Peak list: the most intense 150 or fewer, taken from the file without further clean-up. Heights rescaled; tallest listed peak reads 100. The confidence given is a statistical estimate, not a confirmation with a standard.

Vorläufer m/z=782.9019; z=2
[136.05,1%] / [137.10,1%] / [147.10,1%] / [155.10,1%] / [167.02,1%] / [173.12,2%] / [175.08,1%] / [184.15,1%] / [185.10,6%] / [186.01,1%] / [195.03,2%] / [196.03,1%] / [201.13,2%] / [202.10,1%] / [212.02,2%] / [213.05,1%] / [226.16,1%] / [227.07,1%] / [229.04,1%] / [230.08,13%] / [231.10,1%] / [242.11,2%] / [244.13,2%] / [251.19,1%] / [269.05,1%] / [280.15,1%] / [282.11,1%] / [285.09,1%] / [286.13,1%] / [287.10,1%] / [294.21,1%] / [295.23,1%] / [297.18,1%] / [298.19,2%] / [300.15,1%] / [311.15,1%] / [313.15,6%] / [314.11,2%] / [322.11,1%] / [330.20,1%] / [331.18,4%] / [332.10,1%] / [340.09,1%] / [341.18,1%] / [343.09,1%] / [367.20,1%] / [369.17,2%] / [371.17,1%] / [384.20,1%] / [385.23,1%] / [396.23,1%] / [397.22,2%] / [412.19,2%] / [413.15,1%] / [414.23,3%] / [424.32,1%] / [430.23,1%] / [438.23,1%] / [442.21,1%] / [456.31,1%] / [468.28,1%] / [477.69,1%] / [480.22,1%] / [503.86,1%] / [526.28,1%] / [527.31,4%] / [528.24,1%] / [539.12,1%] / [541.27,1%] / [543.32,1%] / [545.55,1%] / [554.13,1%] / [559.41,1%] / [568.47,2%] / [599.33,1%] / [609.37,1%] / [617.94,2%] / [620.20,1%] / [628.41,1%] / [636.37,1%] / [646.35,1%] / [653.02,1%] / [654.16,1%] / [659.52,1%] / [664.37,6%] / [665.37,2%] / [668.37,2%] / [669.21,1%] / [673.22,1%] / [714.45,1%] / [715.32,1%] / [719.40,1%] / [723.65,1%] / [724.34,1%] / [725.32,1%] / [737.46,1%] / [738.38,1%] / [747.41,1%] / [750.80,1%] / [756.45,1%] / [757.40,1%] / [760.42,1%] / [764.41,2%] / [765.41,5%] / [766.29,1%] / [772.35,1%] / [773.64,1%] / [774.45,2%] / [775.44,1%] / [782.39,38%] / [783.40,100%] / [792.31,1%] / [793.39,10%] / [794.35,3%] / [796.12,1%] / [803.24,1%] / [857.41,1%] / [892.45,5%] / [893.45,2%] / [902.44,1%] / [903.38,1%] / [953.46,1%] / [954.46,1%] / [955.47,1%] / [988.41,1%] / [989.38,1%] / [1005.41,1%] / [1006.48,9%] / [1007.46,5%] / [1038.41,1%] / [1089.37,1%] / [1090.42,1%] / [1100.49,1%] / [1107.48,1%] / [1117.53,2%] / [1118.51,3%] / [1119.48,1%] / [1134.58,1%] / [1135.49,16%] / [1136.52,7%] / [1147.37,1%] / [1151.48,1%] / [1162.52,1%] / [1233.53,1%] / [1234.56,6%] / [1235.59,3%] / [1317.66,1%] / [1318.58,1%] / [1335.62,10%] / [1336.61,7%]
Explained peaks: y1 = 185.10; y2 = 286.13; y3 = 414.23; y4 = 527.31; y5 = 664.37; y6 = 793.39; y7 = 892.45; y8 = 1006.48; y9 = 1135.49; y9²⁺ = 568.47; y10 = 1234.56; y10²⁺ = 617.94; y11 = 1335.62; y11²⁺ = 668.37; b2 = 230.08; b3 = 331.18; b4 = 430.23; b6 = 673.22; b7 = 772.35; b9 = 1038.41; b10 = 1151.48; y3-H2O = 396.23; y5-H2O = 646.35; y9-H2O = 1117.53; y9-NH3 = 1118.51; y11-H2O = 1317.66; b2-H2O = 212.02; b3-H2O = 313.15; b4-H2O = 412.19; b5-H2O = 541.27; b10-NH3 = 1134.58; y4+i = 528.24; y5+i = 665.37; y6+i = 794.35; y7+i = 893.45; y8+i = 1007.46; y9-NH3+i = 1119.48; y9+i = 1136.52; y10+i = 1235.59; y11-H2O+i = 1318.58; y11+i = 1336.61
ID: TQTVENVEHLQTR[+10.0083]
Confidence in the match: almost certain, 99%
Modified residues: a heavy SILAC label on R13 | Calculated monoisotopic mass: 1563.7881 Da | Mass error: +0.8 ppm | Matched intensity: 40% | Protein match: TELO2-interacting protein 1 homolog (TTI1, O43156) | Position in protein: 24-36 | Observed mass: 1563.789 Da | Residues whose order the peaks leave open: T1-Q2

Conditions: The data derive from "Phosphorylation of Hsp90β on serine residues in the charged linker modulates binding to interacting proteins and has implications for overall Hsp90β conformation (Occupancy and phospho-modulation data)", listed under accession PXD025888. Taxon: Homo sapiens. Instrument of acquisition: Orbitrap Fusion. Expect fragment mass errors of up to 0.5 m/z.